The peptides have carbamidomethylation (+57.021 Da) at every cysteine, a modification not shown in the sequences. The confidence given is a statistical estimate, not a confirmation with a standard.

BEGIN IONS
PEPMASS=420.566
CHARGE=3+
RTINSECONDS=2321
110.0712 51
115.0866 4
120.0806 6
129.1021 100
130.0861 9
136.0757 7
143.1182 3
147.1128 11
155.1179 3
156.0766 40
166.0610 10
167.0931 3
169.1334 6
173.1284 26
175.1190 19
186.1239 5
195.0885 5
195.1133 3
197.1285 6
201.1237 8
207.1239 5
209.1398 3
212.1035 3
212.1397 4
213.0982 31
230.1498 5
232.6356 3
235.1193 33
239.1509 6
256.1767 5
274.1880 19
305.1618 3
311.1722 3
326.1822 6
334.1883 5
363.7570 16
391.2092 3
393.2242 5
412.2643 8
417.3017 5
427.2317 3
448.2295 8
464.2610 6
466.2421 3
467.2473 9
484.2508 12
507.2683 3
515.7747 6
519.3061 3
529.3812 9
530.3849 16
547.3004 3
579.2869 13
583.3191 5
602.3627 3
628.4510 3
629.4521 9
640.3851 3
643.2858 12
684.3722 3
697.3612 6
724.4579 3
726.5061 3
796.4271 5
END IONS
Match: TKPHVNVGTIGH
Assignment confidence: 98%
Not ruled out: -
PTMs: none | Matched intensity: 33% | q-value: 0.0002 | Observed mass: 1258.676 Da | Termini: one end was not made by the enzyme | Stretches of unproven order: T1-K2
Assigned peaks: H immonium 110.0712 | y1 156.0766 | y2 213.0982 | y5 484.2508 | y9++ 467.2473 | PHVN internal 448.2295 | y10++ 515.7747 | y3 326.1822 | b4 464.2610 | y7 697.3612 | y8 796.4271 | PHV internal 334.1883 | y2-H2O 195.0885 | b2 230.1498 | y6 583.3191 | b2-H2O 212.1397 | PHVNV internal 547.3004 | y4 427.2317 | y5-H2O 466.2421 | b4++ 232.6356

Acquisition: The protease used was trypsin. For these measurements the instrument was Orbitrap Exploris 480 and fragmentation was done by HCD.